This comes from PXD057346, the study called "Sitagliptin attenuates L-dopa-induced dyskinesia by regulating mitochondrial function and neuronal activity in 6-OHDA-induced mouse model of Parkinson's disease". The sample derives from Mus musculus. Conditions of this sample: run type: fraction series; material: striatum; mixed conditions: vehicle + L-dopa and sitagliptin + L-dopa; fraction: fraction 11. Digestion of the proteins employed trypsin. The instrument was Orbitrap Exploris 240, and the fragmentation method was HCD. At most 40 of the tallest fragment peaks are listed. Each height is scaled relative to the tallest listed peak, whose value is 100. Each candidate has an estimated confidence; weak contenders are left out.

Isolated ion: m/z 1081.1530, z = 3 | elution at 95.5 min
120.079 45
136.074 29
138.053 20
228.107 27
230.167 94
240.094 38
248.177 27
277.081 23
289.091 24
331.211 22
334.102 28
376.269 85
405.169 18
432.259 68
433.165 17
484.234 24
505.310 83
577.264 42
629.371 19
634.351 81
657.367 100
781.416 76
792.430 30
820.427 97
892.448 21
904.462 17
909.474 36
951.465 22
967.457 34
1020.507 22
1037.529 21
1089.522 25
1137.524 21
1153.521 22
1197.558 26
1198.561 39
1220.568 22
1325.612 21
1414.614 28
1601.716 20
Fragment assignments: {"y1+": 376.269, "y2+": 505.310, "y3+": 634.351, "y4+": 781.416, "y5+": 909.474, "y6+": 1037.529, "y7+": 1197.558, "y8+": 1325.612, "y10+": 1601.716, "b1+": 331.211, "b2+": 432.259, "b4+": 657.367, "b5+": 820.427, "b6+": 967.457, "b8+": 1153.521, "y5-NH3+": 892.448, "y6-NH3+": 1020.507, "b8-CH4SO+": 1089.522, "b9-CH4SO+": 1220.568, "a4+": 629.371, "a5+": 792.430, "int(M[Oxidation]E)": 277.081, "int(QC[Carbamidomethyl])": 289.091, "int(M[Oxidation]EG)": 334.102, "int(FEQ)": 405.169, "immonium F": 120.079, "immonium Y": 136.074, "cleaved tag": 230.167, "y7+ M+1": 1198.561}
Potential peptides:
#1 [TMT6plex]-TTPQYM[Oxidation]EGMEQVFEQC[Carbamidomethyl]QQFEEK[TMT6plex] [near certain, 98%]
Molecular formula: C134[13C]8H215N31[15N]2O47S3; Error: -13.8 ppm; Matched intensity: 81%; Cleavages seen: 15 of 21; Source protein: Protein kinase C and casein kinase substrate in neurons protein 1 (Pacsin1, Q61644); Location: 216-237; Residues whose order the peaks leave open: P3-Q4, E7-G8, M9-V12, F13-E14